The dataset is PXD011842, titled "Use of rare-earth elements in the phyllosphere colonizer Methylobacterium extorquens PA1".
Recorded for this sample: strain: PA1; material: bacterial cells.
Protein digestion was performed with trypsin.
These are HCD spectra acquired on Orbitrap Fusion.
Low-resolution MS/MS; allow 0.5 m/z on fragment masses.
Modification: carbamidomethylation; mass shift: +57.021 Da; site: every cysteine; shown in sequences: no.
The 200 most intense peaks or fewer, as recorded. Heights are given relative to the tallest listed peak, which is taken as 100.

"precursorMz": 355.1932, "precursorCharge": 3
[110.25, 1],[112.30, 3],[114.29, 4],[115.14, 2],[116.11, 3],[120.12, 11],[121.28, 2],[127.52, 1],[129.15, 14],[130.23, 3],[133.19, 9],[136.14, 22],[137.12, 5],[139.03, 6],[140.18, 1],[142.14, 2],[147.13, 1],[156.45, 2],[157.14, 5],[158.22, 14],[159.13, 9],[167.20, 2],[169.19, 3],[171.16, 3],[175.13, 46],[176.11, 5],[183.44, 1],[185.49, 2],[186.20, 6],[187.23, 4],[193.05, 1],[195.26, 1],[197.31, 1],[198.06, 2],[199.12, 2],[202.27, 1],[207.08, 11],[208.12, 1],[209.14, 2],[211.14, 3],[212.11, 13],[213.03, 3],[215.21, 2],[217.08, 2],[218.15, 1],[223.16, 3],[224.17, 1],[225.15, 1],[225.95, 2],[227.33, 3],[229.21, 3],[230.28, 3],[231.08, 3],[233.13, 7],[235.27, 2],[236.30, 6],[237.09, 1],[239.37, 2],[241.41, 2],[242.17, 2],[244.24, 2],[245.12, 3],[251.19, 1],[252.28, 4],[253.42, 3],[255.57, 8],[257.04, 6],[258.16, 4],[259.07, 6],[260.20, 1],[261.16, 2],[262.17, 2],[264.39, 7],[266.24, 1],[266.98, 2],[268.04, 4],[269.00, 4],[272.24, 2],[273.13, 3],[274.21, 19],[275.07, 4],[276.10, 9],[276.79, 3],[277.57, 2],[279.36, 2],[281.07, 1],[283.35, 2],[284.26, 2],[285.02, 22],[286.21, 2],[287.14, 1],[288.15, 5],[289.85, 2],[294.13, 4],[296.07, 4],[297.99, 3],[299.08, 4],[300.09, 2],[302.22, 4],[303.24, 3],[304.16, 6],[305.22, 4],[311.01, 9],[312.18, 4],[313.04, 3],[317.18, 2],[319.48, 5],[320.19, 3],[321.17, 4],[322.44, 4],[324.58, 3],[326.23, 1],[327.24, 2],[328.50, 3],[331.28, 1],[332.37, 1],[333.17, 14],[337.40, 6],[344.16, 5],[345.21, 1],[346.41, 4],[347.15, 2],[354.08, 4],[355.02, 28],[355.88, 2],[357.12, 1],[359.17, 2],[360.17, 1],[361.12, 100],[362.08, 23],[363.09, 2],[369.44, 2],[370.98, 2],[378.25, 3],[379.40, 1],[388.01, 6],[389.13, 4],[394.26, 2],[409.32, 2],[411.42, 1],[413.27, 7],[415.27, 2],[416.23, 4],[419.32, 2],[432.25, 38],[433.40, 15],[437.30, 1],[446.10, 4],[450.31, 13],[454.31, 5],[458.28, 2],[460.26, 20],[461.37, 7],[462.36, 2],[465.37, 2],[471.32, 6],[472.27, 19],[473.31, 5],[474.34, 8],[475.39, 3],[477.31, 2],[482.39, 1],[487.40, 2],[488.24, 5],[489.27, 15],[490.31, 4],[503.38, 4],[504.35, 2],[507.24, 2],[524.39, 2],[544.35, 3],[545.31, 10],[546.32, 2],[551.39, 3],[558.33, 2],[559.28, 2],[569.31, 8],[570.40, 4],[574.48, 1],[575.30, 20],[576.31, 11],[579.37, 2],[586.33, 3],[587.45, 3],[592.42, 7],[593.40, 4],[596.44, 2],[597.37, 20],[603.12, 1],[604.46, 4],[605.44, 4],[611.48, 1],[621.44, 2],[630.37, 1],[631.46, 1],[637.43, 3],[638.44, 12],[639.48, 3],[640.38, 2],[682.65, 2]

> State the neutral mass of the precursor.
1062.558 Da. Working: subtract the proton mass 1.00728 from the m/z, then multiply by 3.

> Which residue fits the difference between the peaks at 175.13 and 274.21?
The distance between the peaks is 99.08, which fits the residue mass of valine (V), 99.07.

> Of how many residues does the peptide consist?
9 amino acid residues.

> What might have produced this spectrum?
1. RFGVDQSVR - 0.99

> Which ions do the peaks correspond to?
ion	m/z
imm. F	120.12
a1	129.15
y1	175.13
y2	274.21
a2	276.10
b2	304.16
a3	333.17
y3 or b3	361.12
b4	460.26
b4 iso1	461.37
y4-NH3	472.27
y4-NH3 iso1	473.31
y4	489.27
y4 iso1	490.31
b5	575.30

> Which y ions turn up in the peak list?
y1, y2 and y4.

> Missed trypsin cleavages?
1 skipped, after R1.